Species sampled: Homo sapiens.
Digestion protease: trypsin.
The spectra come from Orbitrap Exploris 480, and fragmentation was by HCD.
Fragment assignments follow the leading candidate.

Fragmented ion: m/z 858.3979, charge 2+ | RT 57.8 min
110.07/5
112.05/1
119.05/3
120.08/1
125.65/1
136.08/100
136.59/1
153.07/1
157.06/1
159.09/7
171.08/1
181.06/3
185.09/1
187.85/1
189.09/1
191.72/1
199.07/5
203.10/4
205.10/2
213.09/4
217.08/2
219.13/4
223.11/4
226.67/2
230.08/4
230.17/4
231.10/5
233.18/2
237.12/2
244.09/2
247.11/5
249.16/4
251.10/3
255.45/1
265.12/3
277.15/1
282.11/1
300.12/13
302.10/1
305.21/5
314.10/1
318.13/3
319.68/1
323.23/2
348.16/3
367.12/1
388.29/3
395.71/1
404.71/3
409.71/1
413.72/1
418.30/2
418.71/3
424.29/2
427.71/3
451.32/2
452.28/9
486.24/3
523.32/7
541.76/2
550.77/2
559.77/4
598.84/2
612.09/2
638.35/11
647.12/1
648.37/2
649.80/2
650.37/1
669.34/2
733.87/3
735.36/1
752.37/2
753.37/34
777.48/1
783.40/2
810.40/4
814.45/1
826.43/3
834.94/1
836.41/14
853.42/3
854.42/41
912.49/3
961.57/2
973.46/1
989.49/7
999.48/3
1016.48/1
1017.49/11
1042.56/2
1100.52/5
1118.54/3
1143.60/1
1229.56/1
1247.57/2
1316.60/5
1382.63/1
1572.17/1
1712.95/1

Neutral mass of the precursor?
1714.781 Da; that is (m/z − 1.00728) times 2.

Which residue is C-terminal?
Serine (S)

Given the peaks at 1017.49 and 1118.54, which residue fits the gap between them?
The gap comes to 101.05. The residue that fits is threonine (T), residue mass 101.05.

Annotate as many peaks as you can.
219.13: y2 +IS
452.28: b1 +[TMTpro]-F
523.32: b2 +A
638.35: b3 +D
753.37: b4 +D
854.42: b5 +T
1017.49: b6 +Y
1118.54: b7 +T
1247.57: b8 +E
735.36: b4-H2O
836.41: b5-H2O
999.48: b6-H2O
1100.52: b7-H2O
1229.56: b8-H2O
1316.60: b9-H2O
424.29: a1
826.43: a5
989.49: a6
189.09: internal DT-CO
199.07: internal DT-H2O
203.10: internal TE-CO
213.09: internal TE-H2O
217.08: internal DT
223.11: internal SY-CO
231.10: internal TE
237.12: internal TY-CO
247.11: internal TY-H2O
249.16: internal YI-CO
251.10: internal SY
265.12: internal TY
277.15: internal YI
300.12: internal TES-H2O
302.10: internal ADD
318.13: internal TES
120.08: imm. F
136.08: imm. Y
305.21: whole tag

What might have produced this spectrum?
[TMTpro]-FADDTYTESYIS
Confidence: 0.99

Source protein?
Ras-related protein Rab-1A (RAB1A, P62820), residues 31 to 42 (shared; other genes: 1).

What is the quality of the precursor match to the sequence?
The calculated m/z equals 858.4022; accordingly, the error equals -5.0 ppm.

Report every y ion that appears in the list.
y2.